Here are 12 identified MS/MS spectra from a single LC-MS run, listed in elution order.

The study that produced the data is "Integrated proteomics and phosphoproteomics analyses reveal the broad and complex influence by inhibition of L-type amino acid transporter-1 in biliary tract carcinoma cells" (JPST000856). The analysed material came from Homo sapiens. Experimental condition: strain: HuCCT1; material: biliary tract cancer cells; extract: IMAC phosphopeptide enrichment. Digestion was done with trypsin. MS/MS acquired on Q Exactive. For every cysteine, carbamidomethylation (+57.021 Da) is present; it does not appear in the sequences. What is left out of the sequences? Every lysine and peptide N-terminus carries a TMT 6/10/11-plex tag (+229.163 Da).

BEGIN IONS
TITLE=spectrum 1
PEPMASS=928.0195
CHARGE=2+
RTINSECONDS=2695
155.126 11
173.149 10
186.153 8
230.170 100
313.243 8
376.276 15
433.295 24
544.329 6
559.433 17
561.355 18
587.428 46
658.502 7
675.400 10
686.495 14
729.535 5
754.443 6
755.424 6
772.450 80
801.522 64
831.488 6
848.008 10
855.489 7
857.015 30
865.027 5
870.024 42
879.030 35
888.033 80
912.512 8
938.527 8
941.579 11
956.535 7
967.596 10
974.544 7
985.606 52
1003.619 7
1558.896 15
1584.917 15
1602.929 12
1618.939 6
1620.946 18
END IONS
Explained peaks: 376.276 (y1), 433.295 (y2), 561.355 (y3), 675.400 (y4), 772.450 (y5), 587.428 (b1), 686.495 (b2), 801.522 (b3), 544.329 (y3-17), 755.424 (y5-17), 855.489 (y6-98), 956.535 (y7-98), 985.606 (b5-98), 559.433 (a1), 658.502 (a2), 879.030 (precursor-98^2), 230.170 (cleaved tag)
ID: KVDTT[+79.9663]PNQGK (very strong, 98%)
Bonds covered: 8 of 9; Order not shown by the fragments: T4-T5

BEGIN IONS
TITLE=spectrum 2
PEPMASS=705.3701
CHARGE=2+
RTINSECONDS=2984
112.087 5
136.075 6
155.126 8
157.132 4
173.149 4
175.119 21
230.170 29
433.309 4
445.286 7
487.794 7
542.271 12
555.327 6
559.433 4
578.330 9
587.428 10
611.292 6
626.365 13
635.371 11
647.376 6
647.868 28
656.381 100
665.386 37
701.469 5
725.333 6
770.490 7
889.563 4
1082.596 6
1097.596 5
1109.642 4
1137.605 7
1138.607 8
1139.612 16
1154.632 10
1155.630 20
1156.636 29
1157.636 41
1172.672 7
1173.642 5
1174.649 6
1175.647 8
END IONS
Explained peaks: 175.119 (y1), 542.271 (y4), 587.428 (b1), 701.469 (b2), 611.292 (y5-98), 725.333 (y6-98), 770.490 (b3-98), 487.794 (b5-98^2), 559.433 (a1), 656.381 (precursor-98^2), 112.087 (imm. R-17), 136.075 (imm. Y), 230.170 (cleaved tag)
ID: KNS[+79.9663]FGYR (very strong, 99%)
Bonds covered: 4 of 6; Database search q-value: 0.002; Order not shown by the fragments: F4-Y6

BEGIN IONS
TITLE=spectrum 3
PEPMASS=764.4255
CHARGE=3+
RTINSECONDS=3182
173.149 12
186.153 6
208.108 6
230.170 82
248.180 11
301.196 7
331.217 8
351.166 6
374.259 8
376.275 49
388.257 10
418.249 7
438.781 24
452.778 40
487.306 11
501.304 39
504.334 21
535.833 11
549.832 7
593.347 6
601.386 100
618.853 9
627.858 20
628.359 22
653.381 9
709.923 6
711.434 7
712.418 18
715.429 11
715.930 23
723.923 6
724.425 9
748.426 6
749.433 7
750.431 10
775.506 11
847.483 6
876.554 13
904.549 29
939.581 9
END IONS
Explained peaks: 376.275 (y1), 504.334 (y2), 601.386 (y3), 301.196 (y3^2), 939.581 (y6), 331.217 (b1), 418.249 (b2), 775.506 (b3), 388.257 (b3^2), 904.549 (b4), 452.778 (b4^2), 501.304 (b5^2), 549.832 (b6^2), 593.347 (b7^2), 487.306 (y2-17), 711.434 (y4-18), 712.418 (y4-17), 627.858 (b8-98^2), 876.554 (a4), 230.170 (cleaved tag), 628.359 (b8-98^2 M+1)
ID: TSKEPPSS[+79.9663]PLQPQK (strong, 95%)
Bonds covered: 11 of 13; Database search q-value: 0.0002; Order not shown by the fragments: P9-Q11

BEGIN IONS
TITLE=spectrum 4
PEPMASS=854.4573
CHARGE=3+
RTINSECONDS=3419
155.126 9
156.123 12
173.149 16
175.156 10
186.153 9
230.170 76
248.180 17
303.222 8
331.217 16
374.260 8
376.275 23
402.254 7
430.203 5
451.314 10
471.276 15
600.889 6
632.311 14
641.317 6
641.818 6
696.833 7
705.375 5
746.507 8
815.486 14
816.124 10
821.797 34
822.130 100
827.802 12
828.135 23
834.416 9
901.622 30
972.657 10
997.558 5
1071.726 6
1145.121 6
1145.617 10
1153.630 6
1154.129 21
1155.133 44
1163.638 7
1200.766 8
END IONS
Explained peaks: 376.275 (y1), 901.622 (y4), 451.314 (y4^2), 972.657 (y5), 1071.726 (y6), 1200.766 (y7), 600.889 (y7^2), 815.486 (y11^2), 331.217 (b1), 402.254 (b2), 471.276 (b3-98), 705.375 (b5-98), 834.416 (b6-98), 632.311 (b10-98^2), 696.833 (b11-98^2), 303.222 (a1), 374.260 (a2), 821.797 (precursor-98^3), 430.203 (int. SRAD), 230.170 (cleaved tag)
ID: TAS[+79.9663]FSESRADEVAPAKK (strong, 90%); or TASFS[+79.9663]ESRADEVAPAKK (very weak, 5%)
Bonds covered: 8 of 16; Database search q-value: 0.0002; Order not shown by the fragments: S3-E6, S7-D10, P14-K16

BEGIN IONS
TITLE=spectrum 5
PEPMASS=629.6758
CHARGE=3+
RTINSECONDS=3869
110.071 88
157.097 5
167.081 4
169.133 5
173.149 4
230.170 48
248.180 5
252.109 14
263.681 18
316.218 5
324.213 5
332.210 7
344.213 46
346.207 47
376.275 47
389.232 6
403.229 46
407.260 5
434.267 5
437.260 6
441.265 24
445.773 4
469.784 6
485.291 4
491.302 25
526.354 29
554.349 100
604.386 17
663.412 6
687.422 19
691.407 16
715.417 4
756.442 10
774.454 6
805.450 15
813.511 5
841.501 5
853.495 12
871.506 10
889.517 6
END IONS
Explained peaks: 376.275 (y1), 491.302 (y2), 604.386 (y3), 344.213 (b1), 441.265 (b2), 554.349 (b3), 691.407 (b4), 346.207 (b4^2), 805.450 (b5), 403.229 (b5^2), 687.422 (y4-98), 774.454 (y5-98), 871.506 (y6-98), 316.218 (a1), 526.354 (a3), 663.412 (a4), 252.109 (int. HN), 110.071 (imm. H), 230.170 (cleaved tag)
ID: NPIHNIPST[+79.9663]LDK (strong, 85%); or NPIHNIPS[+79.9663]TLDK (very weak, 15%)
Bonds covered: 8 of 11; Order not shown by the fragments: I6-T9

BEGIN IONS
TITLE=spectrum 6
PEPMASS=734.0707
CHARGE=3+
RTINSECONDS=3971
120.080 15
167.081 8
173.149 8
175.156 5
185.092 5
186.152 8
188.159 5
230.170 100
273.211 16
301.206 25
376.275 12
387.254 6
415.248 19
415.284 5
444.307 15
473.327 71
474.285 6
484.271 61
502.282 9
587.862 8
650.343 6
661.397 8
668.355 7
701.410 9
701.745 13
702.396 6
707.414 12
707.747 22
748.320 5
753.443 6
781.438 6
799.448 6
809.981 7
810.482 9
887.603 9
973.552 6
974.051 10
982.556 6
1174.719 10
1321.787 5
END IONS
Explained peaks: 376.275 (y1), 473.327 (y2), 887.603 (y4), 444.307 (y4^2), 1174.719 (y7), 587.862 (y7^2), 1321.787 (y8), 661.397 (y8^2), 809.981 (y11^2), 301.206 (b1), 415.248 (b2), 484.271 (b3-98), 668.355 (b5-98), 748.320 (b5-18), 781.438 (b6-98), 273.211 (a1), 387.254 (a2), 701.410 (precursor-98^3), 167.081 (int. PS-18), 185.092 (int. PS), 415.284 (int. GK), 120.080 (imm. F), 230.170 (cleaved tag), 701.745 (precursor-98^3 M+1), 810.482 (y11^2 M+1)
ID: ANS[+79.9663]PSLFGTEGKPK (strong, 95%)
Bonds covered: 8 of 13; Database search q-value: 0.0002; Order not shown by the fragments: P4-L6, G8-E10, G11-K12

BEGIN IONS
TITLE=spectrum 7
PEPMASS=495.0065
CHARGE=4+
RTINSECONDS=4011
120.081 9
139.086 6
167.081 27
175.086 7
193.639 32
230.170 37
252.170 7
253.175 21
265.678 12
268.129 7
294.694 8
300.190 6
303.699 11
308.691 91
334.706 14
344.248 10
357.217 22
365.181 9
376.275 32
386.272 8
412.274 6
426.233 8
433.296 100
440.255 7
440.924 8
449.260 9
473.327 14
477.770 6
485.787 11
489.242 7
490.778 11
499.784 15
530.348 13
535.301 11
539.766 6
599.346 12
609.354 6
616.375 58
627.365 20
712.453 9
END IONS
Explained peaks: 376.275 (y1), 433.296 (y2), 530.348 (y3), 265.678 (y3^2), 386.272 (b1), 193.639 (b1^2), 300.190 (y4-98^2), 712.453 (y5-98), 616.375 (b3-98), 308.691 (b3-98^2), 357.217 (b4-98^2), 449.260 (b6-98^2), 489.242 (b6-18^2), 499.784 (b7-98^2), 539.766 (b7-18^2), 535.301 (b8-98^2), 120.081 (imm. F), 230.170 (cleaved tag)
ID: RFT[+79.9663]PPSTALS[+79.9663]PGK (very strong, 99%)
Bonds covered: 4 of 12; Order not shown by the fragments: F2-S10

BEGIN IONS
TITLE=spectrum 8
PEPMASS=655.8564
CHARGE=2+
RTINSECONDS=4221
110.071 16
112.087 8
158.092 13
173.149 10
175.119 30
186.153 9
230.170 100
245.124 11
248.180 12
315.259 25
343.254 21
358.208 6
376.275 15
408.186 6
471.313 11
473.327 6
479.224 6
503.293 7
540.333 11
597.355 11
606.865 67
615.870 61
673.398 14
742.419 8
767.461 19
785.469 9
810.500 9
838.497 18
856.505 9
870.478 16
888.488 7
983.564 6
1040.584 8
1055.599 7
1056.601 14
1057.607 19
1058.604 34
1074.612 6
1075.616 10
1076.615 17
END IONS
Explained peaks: 175.119 (y1), 503.293 (y5), 673.398 (y7), 343.254 (b1), 471.313 (b2), 158.092 (y1-17), 245.124 (y2-17), 358.208 (y3-17), 742.419 (y8-98), 870.478 (y9-98), 540.333 (b3-98), 597.355 (b4-98), 767.461 (b6-98), 838.497 (b7-98), 315.259 (a1), 606.865 (precursor-98^2), 112.087 (imm. R-17), 230.170 (cleaved tag)
ID: IQS[+79.9663]GLGALSR (very strong, 99%)
Bonds covered: 5 of 9; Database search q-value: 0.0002; Order not shown by the fragments: G4-L5, G6-S9

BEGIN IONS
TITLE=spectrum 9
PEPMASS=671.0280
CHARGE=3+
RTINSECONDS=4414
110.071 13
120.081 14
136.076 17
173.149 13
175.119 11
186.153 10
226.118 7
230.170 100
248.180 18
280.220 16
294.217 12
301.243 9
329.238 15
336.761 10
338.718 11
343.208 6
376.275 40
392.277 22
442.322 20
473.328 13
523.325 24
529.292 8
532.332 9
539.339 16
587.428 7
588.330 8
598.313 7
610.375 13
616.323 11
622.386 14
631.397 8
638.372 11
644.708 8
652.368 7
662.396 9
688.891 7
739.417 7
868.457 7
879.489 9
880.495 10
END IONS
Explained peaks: 376.275 (y1), 539.339 (y2), 610.375 (y3), 739.417 (y4), 868.457 (y5), 587.428 (b1), 294.217 (b1^2), 392.277 (b3-98^2), 523.325 (b5-98^2), 652.368 (b7-98^2), 638.372 (precursor-98^3), 120.081 (imm. F), 136.076 (imm. Y), 230.170 (cleaved tag)
ID: KLT[+79.9663]FDEEAYK (very strong, 99%)
Bonds covered: 6 of 9; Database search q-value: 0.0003; Order not shown by the fragments: L2-D5

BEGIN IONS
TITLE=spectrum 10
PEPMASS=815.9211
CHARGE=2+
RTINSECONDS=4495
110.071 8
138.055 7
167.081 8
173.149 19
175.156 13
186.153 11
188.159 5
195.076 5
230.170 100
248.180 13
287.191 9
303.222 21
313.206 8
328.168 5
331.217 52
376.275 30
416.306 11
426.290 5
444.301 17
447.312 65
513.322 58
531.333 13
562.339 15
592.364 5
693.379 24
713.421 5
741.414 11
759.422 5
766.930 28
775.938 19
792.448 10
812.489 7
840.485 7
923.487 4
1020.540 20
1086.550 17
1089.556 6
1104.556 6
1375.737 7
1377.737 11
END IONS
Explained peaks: 376.275 (y1), 447.312 (y2), 562.339 (y3), 693.379 (y4), 792.448 (y5), 923.487 (y6), 1020.540 (y7), 331.217 (b1), 444.301 (b2), 1089.556 (y8-98), 426.290 (b2-18), 513.322 (b3-98), 741.414 (b5-98), 840.485 (b6-98), 1086.550 (b8-98), 303.222 (a1), 416.306 (a2), 766.930 (precursor-98^2), 328.168 (int. PMV), 230.170 (cleaved tag)
ID: TIS[+79.9663]PMVMDAK (very strong, 99%)
Bonds covered: 9 of 9; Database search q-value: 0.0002; Order not shown by the fragments: none

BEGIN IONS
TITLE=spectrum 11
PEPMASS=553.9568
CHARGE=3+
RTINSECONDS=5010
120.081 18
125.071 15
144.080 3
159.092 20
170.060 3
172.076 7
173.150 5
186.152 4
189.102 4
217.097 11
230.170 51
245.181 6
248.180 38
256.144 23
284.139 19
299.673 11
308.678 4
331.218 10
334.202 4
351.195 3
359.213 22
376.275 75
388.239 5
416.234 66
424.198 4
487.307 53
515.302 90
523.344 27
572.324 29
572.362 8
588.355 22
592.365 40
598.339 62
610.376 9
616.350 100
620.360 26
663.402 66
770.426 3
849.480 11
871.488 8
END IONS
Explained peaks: 376.275 (y1), 523.344 (y2), 359.213 (b1), 416.234 (b2), 515.302 (b3), 616.350 (b4), 592.365 (y3-98), 663.402 (y4-98), 849.480 (y5-98), 598.339 (b4-18), 331.218 (a1), 388.239 (a2), 487.307 (a3), 588.355 (a4), 256.144 (int. PW-28), 284.139 (int. PW), 120.081 (imm. F), 159.092 (imm. W), 230.170 (cleaved tag)
ID: EGVTPWAS[+79.9663]FK (very strong, 99%)
Bonds covered: 6 of 9; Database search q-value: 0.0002; Order not shown by the fragments: P5-S8

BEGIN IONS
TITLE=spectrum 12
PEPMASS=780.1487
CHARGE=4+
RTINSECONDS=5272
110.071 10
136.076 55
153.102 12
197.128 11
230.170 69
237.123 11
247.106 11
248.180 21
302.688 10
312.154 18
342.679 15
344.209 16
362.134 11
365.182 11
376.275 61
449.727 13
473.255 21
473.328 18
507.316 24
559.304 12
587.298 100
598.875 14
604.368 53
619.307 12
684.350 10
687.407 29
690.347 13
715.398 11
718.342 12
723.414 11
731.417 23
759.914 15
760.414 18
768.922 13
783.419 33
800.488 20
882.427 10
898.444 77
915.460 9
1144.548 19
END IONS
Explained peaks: 376.275 (y1), 507.316 (y2), 604.368 (y3), 302.688 (y3^2), 344.209 (b1), 473.255 (b2), 587.298 (b3), 684.350 (b4), 783.419 (b5), 898.444 (b6), 687.407 (y4-98), 800.488 (y5-98), 1144.548 (b8-18), 559.304 (a3), 197.128 (int. PV), 312.154 (int. PVD), 136.076 (imm. Y), 230.170 (cleaved tag)
ID: NENPVDYTVQIPPSTTYAIT[+79.9663]PMK (very strong, 98%)
Bonds covered: 9 of 22; Order not shown by the fragments: Y7-T20